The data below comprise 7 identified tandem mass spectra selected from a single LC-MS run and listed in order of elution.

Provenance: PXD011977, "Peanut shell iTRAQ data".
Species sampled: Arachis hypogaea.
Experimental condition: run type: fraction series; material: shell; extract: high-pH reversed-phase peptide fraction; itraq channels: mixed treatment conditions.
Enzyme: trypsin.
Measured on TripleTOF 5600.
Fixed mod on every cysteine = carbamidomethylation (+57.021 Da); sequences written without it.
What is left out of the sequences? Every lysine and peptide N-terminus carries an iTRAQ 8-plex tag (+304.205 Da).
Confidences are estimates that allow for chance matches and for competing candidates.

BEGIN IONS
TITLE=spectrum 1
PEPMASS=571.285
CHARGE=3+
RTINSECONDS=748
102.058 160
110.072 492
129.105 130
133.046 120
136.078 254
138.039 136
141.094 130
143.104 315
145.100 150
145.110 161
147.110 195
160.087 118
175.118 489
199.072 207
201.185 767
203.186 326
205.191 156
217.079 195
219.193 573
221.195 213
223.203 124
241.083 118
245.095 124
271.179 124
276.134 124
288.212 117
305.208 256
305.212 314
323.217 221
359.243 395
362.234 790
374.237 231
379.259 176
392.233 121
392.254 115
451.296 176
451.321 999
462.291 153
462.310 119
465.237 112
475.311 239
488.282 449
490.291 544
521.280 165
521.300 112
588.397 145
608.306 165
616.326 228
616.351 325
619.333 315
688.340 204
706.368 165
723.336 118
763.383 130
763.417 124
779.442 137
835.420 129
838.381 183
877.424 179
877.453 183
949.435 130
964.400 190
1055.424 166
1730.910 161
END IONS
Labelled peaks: {"y1+ +R": 175.118, "y3+ +AI": 359.243, "y4+ +E": 488.282, "y5+ +Q": 616.351, "y6+ +F": 763.417, "y7+ +N": 877.453, "b1+ +G": 362.234, "b2+ +Q": 490.291, "b3+ +E": 619.333, "b4+ +S": 706.368, "b5+ +E": 835.420, "b6+ +N": 949.435, "y2-NH3+": 271.179, "a2+": 462.291, "whole tag": 305.212}
Putative IDs:
* GQESENFQEAIR (prob. 0.99)
Bonds covered: 10 of 11
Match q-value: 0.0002

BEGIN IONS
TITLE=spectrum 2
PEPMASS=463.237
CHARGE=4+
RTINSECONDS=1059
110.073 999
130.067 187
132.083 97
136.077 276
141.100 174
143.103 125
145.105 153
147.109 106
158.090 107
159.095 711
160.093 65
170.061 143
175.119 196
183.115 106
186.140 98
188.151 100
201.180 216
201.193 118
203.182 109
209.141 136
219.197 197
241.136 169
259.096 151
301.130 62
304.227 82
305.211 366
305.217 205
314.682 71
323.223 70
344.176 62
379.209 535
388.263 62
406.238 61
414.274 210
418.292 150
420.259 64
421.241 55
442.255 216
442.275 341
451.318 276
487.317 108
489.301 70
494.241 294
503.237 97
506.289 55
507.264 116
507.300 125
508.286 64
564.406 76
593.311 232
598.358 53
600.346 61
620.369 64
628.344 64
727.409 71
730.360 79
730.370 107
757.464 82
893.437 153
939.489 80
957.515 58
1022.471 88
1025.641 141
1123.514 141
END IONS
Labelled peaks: {"y1+ +R": 175.119, "y3+ +GF": 379.209, "y4+ +D": 494.241, "y5+ +V": 593.311, "y6+ +H": 730.360, "y7+ +Y": 893.437, "y8+ +E": 1022.471, "y9+ +T": 1123.514, "b1+ +H": 442.275, "b2+ +W": 628.344, "b2++": 314.682, "b3+ +V": 727.409, "b5+ +TE": 957.515, "y1-NH3+": 158.090, "b5-H2O+": 939.489, "a1+": 414.274, "a2+": 600.346, "internal YH": 301.130, "Imm-H": 110.073, "Imm-Y": 136.077, "whole tag": 305.211}
Putative IDs:
* HWVTEYHVDGFR (prob. 0.90)
Bonds covered: 10 of 11
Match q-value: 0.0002

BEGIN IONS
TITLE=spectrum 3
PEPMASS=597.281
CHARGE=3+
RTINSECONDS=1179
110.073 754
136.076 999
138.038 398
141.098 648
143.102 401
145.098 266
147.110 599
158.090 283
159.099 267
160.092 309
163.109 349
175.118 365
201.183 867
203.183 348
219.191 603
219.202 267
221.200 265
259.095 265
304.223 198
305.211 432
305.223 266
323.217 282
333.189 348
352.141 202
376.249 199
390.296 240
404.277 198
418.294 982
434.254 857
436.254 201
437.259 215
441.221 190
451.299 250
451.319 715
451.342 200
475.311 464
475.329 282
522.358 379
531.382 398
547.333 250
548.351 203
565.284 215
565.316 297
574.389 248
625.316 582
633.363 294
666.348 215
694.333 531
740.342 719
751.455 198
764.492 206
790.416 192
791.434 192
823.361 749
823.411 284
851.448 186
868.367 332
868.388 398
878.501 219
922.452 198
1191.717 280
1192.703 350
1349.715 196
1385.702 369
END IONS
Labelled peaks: {"y1+ +R": 175.118, "y3+ +YV": 437.259, "y5+ +GM": 625.316, "y6+ +D": 740.342, "y7+ +Q": 868.388, "b1+ +E": 434.254, "b3+ +ME": 694.333, "b5+ +EV": 922.452, "y1-NH3+": 158.090, "a3+": 666.348, "Imm-Y": 136.076, "whole tag": 305.211}
Putative IDs:
* EMEEVQDGMYVR (prob. 0.99)
Bonds covered: 7 of 11
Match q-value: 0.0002
Source protein: Replication protein A C-terminal domain-containing protein (Ahy_B06g085469, A0A444YUM3)
Protein positions: 114-125
Taxon: Arachis hypogaea

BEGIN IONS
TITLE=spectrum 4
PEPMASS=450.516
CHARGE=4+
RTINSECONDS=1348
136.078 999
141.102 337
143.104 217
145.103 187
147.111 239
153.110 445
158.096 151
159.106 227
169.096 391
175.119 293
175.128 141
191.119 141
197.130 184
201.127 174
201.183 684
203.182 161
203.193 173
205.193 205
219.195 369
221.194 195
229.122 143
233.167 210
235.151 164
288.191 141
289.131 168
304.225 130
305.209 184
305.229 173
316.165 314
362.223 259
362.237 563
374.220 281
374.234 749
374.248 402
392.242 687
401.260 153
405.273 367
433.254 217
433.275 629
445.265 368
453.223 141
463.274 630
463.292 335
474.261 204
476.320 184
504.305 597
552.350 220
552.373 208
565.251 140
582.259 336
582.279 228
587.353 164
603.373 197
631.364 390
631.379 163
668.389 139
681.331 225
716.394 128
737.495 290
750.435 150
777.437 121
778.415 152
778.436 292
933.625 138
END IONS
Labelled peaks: {"y2+ +TK": 552.373, "b1+ +S": 392.242, "b2+ +A": 463.274, "b4+ +PA": 631.364, "b5+ +F": 778.436, "b2-H2O+": 445.265, "a4+": 603.373, "a5+": 750.435, "whole tag": 305.209}
Putative IDs:
* SAPAFIQLDTK (prob. 0.90)
Bonds covered: 5 of 10
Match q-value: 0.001

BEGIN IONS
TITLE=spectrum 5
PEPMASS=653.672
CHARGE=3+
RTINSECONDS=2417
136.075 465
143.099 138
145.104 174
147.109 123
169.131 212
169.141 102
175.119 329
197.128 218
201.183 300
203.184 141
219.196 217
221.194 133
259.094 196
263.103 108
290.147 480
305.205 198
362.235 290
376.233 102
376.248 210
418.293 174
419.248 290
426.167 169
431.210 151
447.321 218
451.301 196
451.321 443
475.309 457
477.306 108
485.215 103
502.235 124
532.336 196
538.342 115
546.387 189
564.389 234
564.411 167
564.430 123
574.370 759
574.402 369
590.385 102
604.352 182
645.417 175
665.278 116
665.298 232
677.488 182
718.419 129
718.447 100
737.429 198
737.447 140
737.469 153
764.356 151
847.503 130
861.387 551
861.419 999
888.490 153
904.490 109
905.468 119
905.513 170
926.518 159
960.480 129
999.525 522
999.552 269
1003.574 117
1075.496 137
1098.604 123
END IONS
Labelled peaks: {"y1+ +R": 175.119, "y2+ +D": 290.147, "y4+ +PD": 502.235, "y5+ +Y": 665.298, "y6+ +V": 764.356, "y7+ +P": 861.419, "y7++": 431.210, "y8+ +V": 960.480, "y9+ +D": 1075.496, "b1+ +G": 362.235, "b2+ +L": 475.309, "b4+ +VY": 737.447, "b6+ +FD": 999.552, "b7+ +V": 1098.604, "a2+": 447.321, "a3+": 546.387, "internal YFD": 426.167, "Imm-Y": 136.075}
Putative IDs:
* GLVYFDVPVYPDDR (prob. 0.99)
Bonds covered: 11 of 13
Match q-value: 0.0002

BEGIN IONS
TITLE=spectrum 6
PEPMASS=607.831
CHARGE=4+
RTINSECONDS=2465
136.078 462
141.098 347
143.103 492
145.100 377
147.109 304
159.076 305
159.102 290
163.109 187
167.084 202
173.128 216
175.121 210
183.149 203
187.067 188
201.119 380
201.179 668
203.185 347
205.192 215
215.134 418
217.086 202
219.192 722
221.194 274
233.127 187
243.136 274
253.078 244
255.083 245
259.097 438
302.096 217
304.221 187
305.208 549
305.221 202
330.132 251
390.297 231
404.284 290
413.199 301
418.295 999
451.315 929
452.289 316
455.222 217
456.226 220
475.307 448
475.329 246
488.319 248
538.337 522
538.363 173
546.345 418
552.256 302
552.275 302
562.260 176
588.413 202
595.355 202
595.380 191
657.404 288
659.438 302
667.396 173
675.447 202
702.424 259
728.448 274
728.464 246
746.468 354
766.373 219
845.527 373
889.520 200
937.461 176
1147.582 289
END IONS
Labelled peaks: {"y1+ +K": 451.315, "y3+ +ES": 667.396, "b1+ +L": 418.295, "b2+ +Q": 546.345, "b3+ +L": 659.438, "b4+ +S": 746.468, "b5+ +V": 845.527, "b4-H2O+": 728.464, "a1+": 390.297, "whole tag": 305.208}
Putative IDs:
* LQLSVLEEAMQSQESK (prob. 0.90)
Bonds covered: 7 of 15
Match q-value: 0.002
Source protein: WIT1/2 N-terminal helical bundle domain-containing protein (Ahy_B03g067677, A0A445A7H2)
Protein positions: 150-165
Taxon: Arachis hypogaea

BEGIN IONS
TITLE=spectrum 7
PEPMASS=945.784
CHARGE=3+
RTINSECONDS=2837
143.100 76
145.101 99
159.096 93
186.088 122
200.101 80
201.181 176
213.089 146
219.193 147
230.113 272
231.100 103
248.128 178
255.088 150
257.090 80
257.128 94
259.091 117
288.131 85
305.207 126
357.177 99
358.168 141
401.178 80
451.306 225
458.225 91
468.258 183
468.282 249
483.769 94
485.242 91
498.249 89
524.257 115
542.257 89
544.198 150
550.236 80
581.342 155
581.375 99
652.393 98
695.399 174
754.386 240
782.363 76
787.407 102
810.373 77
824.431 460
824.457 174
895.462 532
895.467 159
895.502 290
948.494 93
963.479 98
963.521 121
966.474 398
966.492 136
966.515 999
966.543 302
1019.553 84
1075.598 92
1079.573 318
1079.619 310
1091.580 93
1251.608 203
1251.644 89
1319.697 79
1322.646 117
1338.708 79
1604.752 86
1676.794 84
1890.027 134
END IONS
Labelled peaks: {"y2+ +QT": 248.128, "b1+ +Y": 468.282, "b3+ +LN": 695.399, "b4+ +E": 824.457, "b5+ +A": 895.467, "b6+ +A": 966.515, "b7+ +L": 1079.619, "b9+ +GD": 1251.644, "y2-H2O+": 230.113, "y2-NH3+": 231.100, "y4-H2O+": 358.168, "y8-H2O+": 810.373, "b6-H2O+": 948.494, "b14-NH3+": 1676.794, "internal ANA": 257.128, "internal LNE": 357.177}
Putative IDs:
* YLNEAALGDANADAINSGTFFGAQT (prob. 0.90)
Bonds covered: 8 of 24
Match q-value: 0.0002
Source protein: Ribulose bisphosphate carboxylase/oxygenase activase, chloroplastic (Ahy_B03g063052, A0A444ZW91)
Protein positions: 235-259
Taxon: Arachis hypogaea